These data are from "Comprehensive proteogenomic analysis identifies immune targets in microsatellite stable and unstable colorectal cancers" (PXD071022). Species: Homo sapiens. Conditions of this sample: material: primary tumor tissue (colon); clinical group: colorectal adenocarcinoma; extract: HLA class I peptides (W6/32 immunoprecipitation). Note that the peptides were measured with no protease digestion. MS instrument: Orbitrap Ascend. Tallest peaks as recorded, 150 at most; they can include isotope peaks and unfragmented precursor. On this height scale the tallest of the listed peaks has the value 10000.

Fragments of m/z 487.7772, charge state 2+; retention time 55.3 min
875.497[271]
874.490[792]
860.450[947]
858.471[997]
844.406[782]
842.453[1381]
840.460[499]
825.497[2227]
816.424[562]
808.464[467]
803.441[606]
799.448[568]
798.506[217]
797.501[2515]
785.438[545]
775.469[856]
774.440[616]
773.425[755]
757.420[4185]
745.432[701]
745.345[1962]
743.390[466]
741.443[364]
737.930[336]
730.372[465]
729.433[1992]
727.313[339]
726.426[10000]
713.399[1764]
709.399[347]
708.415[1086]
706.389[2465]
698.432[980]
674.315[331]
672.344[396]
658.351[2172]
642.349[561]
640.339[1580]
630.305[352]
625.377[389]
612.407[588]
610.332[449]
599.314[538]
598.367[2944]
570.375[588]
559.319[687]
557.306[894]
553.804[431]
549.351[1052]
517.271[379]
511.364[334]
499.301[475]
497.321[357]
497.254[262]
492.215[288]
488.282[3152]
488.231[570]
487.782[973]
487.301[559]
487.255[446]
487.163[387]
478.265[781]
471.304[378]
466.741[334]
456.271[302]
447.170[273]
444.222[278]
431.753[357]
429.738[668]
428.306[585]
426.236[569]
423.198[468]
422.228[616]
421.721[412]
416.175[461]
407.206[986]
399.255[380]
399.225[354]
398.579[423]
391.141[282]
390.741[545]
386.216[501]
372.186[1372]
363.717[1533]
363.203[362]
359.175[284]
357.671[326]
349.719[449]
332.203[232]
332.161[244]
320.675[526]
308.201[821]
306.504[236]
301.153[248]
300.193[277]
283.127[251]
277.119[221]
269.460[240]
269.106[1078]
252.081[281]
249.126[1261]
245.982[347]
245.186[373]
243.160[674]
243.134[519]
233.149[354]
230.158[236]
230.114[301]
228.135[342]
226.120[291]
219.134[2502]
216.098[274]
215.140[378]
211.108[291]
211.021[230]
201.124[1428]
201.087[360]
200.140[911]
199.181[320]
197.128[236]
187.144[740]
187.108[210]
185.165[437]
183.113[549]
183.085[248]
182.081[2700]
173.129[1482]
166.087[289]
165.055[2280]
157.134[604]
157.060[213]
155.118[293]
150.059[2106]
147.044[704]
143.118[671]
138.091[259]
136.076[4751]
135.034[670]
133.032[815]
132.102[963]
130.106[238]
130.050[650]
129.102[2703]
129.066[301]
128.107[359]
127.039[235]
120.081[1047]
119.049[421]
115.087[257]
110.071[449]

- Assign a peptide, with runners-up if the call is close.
    TQRLVQVM	99%

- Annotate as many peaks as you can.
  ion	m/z
y1	150.06
b2	230.11
y2	249.13
y3-H2O	359.18
b6++	363.72
b3	386.22
a4	471.30
internal QRLV	497.32
b4	499.30
a5	570.38
b5	598.37
a6	698.43
b6-H2O	708.42
b6-NH3	709.40
b6	726.43
y6	745.43
a7	797.50
a7 M+1	798.51
b7-NH3	808.46
b7	825.50

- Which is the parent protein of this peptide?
  Peptide deformylase, mitochondrial (PDF, Q9HBH1), residues 96 to 103.

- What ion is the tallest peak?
  The annotation at m/z 726.426 is b6, which stands for the first 6 residues (TQRLVQ), charge 1+.